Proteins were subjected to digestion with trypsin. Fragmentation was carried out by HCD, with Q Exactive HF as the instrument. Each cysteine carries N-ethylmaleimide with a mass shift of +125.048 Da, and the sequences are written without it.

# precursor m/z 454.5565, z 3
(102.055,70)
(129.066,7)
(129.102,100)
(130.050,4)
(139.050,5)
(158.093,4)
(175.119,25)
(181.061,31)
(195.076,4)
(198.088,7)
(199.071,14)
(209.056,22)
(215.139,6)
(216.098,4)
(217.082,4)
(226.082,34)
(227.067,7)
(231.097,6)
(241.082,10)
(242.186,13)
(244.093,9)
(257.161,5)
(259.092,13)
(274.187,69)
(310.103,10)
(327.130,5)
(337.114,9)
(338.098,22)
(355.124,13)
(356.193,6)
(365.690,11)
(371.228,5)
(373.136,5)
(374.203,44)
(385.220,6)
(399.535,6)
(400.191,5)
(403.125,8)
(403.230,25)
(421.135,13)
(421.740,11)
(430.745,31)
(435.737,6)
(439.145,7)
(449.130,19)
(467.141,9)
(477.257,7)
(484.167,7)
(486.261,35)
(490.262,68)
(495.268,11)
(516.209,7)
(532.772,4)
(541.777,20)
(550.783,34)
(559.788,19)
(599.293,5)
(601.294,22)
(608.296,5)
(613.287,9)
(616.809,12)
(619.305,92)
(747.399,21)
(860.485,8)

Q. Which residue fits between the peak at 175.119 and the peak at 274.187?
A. Subtraction gives 99.068, which matches the residue mass of valine (V) (99.068).

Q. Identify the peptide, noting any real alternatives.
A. ENEELKESEVR (confident)

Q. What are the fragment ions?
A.
- a1, 102.055
- y1-NH3, 158.093
- y1, 175.119
- internal ES-H2O, 199.071
- a2, 216.098
- internal ES, 217.082
- b2-H2O, 226.082
- b2-NH3, 227.067
- internal EE-CO, 231.097
- internal EE-H2O, 241.082
- internal LK, 242.186
- b2, 244.093
- y2-NH3, 257.161
- internal EE, 259.092
- y2, 274.187
- b3-H2O, 355.124
- y6-NH3++, 365.690
- internal ELK, 371.228
- b3, 373.136
- y6++, 374.203
- y3-H2O, 385.220
- y3, 403.230
- y7-H2O++, 421.740
- y7++, 430.745
- b4-H2O, 484.167
- y8-H2O++, 486.261
- y4, 490.262
- y8++, 495.268
- y9-H2O++, 550.783
- y9++, 559.788
- y5-H2O, 601.294
- y10-NH3++, 608.296
- y10++, 616.809
- y5, 619.305
- y6, 747.399
- y7, 860.485

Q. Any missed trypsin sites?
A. Yes; the enzyme missed 1, after K6.